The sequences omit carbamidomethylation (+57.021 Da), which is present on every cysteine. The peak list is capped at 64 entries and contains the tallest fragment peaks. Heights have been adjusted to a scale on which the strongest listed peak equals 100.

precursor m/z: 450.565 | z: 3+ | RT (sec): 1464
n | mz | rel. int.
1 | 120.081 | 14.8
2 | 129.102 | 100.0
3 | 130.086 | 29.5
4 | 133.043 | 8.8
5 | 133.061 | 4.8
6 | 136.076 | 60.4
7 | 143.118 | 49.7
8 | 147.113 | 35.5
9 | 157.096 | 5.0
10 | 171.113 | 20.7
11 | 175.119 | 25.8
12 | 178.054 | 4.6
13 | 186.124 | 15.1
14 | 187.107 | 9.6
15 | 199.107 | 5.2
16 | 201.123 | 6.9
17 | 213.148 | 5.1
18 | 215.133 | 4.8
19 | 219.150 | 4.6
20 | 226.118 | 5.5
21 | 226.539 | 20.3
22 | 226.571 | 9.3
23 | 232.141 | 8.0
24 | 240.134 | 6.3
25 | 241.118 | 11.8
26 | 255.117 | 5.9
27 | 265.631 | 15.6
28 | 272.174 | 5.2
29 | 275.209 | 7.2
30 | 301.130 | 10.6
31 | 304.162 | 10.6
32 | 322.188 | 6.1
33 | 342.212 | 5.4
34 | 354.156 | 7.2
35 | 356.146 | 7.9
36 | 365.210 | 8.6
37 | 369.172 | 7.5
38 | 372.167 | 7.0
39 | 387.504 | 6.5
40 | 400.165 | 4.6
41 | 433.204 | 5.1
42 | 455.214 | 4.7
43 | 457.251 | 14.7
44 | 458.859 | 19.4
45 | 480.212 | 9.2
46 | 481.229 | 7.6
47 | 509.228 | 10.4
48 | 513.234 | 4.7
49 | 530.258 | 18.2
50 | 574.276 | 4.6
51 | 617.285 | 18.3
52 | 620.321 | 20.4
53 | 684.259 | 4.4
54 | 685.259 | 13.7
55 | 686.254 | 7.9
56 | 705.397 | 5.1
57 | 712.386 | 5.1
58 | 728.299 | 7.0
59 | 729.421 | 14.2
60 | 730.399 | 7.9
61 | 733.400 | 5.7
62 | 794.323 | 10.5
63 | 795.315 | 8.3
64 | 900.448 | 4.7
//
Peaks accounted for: 175.119 (y1) | 304.162 (y2) | 433.204 (y3) | 530.258 (y4) | 265.631 (y4 2+) | 617.285 (y5) | 457.251 (b4) | 620.321 (b5) | 733.400 (b6) | 513.234 (y4-NH3) | 356.146 (PEE internal) | 136.076 (immonium Y)
Putative peptide: SRNVYLSPEER
Estimated confidence: 99%
Formula: C57H92N18O20; Calculated mass: 1348.6735 Da; Bonds covered: 7 of 10; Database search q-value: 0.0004; From protein: Pantothenate synthetase (panC, H9UED8)

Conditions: Source organism: Fervidobacterium pennivorans DSM 9078. The sample: strain: DSM 9078; genome: CP003260. Digestion was done with trypsin. MS used: Orbitrap Exploris 480.